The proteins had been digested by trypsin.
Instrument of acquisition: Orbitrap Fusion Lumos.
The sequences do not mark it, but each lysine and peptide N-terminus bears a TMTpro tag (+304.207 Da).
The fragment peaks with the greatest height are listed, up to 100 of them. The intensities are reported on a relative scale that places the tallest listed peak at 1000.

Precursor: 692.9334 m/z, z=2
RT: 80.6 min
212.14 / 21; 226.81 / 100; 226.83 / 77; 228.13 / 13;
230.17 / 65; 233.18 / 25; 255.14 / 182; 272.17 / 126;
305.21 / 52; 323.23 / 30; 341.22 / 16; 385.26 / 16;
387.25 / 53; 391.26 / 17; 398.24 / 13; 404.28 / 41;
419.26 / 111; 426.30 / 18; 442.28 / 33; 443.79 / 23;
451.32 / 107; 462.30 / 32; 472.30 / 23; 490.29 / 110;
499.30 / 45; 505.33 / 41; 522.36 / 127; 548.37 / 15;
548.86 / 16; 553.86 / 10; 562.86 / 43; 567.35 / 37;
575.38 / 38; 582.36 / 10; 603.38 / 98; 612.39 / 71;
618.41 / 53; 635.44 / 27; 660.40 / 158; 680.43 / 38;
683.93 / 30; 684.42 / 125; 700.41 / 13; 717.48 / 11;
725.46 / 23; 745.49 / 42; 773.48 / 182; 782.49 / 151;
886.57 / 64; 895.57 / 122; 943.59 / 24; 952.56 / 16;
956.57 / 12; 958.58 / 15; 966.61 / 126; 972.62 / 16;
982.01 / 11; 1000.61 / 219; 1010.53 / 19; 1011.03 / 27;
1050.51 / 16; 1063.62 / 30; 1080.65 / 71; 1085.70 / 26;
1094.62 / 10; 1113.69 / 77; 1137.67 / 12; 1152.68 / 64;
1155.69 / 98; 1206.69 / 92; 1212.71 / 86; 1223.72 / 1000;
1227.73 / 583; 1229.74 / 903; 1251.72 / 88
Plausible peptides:
- NALGILGGIPR, 99%
Chemical formula: C56[13C]7H110N16[15N]2O16
Mass error: -0.0 ppm
Matched intensity: 36%
Backbone bonds with an ion: 9 of 10
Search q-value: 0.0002
Neutral mass: 1383.852 Da
Fragment assignments: b8 at 1000.61; y2-NH3 at 255.14; b5 at 773.48; b4 at 660.40; y8 at 782.49; y10 at 966.61; y2 at 272.17; precursor-NH3^2 at 684.42; y9 at 895.57; b1 at 419.26; b2 at 490.29; b3 at 603.38; b9 at 1113.69; y6 at 612.39; b6 at 886.57; cleaved tag at 305.21; y5 at 499.30; a5 at 745.49; a3 at 575.38; y4 at 442.28; a2 at 462.30; precursor-H2O^2 at 683.93; a9 at 1085.70; b7 at 943.59; y7 at 725.46; a1 at 391.26; int. GILG at 341.22; y3 at 385.26; a8 at 972.62; int. LGG at 228.13